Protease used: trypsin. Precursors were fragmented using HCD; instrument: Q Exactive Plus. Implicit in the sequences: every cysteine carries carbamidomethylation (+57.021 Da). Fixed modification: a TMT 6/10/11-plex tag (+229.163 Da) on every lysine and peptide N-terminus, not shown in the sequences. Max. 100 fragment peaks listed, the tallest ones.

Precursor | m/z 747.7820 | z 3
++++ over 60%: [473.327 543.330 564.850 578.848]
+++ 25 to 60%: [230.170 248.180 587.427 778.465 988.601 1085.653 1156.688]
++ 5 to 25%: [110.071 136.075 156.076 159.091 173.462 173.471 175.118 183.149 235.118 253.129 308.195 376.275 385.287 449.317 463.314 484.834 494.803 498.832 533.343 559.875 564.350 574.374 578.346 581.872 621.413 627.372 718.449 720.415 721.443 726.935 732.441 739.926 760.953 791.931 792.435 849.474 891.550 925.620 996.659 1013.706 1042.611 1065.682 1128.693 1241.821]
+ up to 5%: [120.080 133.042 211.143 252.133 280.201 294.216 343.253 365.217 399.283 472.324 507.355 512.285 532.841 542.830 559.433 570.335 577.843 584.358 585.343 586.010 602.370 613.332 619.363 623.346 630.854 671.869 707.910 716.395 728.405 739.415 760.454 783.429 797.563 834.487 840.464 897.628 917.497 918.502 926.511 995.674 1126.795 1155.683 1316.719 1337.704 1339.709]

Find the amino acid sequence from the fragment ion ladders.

The neutral mass calculated from the precursor m/z 747.7820 and charge 3+ is 2240.324 Da.

y ladder from the C-terminus, baseline water + proton = 19.018:
y1 376.275: +357.257 = K(+229.16)
y2 473.327: +97.052 = P
y3 574.374: +101.047 = T
y4 721.443: +147.069 = F
y5 778.465: +57.022 = G
y6 891.550: +113.085 = L/I
y7 988.601: +97.051 = P
y8 1085.653: +97.052 = P
y10 1316.719: +231.066 = a mass that would fit A + C(+57.02)
Between the last y ion and the whole peptide (MH+): 924.61 = an open gap

b series | from N-terminus | start H+ (1.007):
b1 587.427: +586.420 = K(+229.16) with the terminal +229.16
b3 797.563: +210.136 = a mass that would fit L/I + P
b4 925.620: +128.057 = Q
b5 996.659: +71.039 = A
b6 1156.688: +160.029 = C(+57.02)

That gives K[gap 210.136]QACPPLGFTPK; these steps do not settle the rest. Each L may be isoleucine.

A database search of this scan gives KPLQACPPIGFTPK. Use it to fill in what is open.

The gap of 210.136 is PL, calculated 210.137.
Calculated mass 2240.332 Da; observed 2240.324 Da.

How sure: near certain, 99%
Labelled peaks: 120.080: imm. F | 133.042: imm. C(cam) | 183.149: PL-CO internal | 211.143: PL internal | 230.170: tag ion | 294.216: b1++ | 308.195: PPI internal | 365.217: PPIG internal | 376.275: y1 | 399.283: b3++ | 463.314: b4++ | 473.327: y2 | 494.803: y7++ | 498.832: b5++ | 512.285: PPIGF internal | 543.330: y8++ | 559.433: a1 | 570.335: b6-NH3++ | 574.374: y3 | 578.848: b6++ | 587.427: b1 | 613.332: PPIGFT internal | 623.346: y9++ | 627.372: b7++ | 721.443: y4 | 732.441: b9++ | 760.454: y5-H2O | 760.953: b10++ | 778.465: y5 | 797.563: b3 | 834.487: b11++ | 891.550: y6 | 897.628: a4 | 925.620: b4 | 988.601: y7 | 996.659: b5 | 1085.653: y8 | 1128.693: a6 | 1156.688: b6 | 1316.719: y10